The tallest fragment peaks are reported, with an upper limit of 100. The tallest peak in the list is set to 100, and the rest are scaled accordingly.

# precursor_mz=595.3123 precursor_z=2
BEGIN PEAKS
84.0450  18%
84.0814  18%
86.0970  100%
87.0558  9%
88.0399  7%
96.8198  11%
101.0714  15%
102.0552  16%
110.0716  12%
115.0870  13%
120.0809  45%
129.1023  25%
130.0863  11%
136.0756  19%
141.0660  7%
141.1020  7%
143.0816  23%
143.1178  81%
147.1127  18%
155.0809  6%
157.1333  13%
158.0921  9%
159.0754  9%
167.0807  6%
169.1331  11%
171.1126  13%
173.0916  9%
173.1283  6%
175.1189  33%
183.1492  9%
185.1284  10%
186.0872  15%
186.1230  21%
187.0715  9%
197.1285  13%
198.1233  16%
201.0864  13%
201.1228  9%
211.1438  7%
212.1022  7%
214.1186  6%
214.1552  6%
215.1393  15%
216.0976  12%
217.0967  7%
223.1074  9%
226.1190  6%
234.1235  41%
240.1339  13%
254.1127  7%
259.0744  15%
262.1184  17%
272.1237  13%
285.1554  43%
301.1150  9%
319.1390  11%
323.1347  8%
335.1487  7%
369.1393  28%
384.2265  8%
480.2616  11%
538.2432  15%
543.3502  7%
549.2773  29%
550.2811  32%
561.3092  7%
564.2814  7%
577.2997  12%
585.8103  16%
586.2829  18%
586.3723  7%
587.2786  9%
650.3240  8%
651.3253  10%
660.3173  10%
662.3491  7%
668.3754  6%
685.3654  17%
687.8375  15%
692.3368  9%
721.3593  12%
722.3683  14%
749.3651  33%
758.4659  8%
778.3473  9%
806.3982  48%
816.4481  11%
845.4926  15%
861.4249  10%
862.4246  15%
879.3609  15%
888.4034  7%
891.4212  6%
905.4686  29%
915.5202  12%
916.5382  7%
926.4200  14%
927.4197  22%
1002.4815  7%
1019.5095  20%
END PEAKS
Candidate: [Carbamidomethyl]-INVGSTGSIER [strong, 85%]; anything else [very weak, 15%]
Modifications: carbamidomethylation on the N-terminus
Calculated mass: 1188.6099 Da
Mass error: +0.2 ppm
Explained intensity: 29%
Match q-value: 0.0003
Measured neutral mass: 1188.610 Da
Annotated peaks: 175.1189 y1, 662.3491 y6, 806.3982 y8, 905.4686 y9, 1019.5095 y10, 171.1126 b1, 285.1554 b2, 384.2265 b3, 158.0921 y1-NH3, 1002.4815 y10-NH3, 143.1178 a1, 84.0450 immonium E-H2O, 86.0970 immonium L/I, 87.0558 immonium N, 102.0552 immonium E

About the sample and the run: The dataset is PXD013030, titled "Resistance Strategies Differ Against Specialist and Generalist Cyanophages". Experimental condition: organism: Synechococcus; treatment: cyanophage infection. Protease used: trypsin. The fragmentation method was HCD, and the measurements were made on Q Exactive.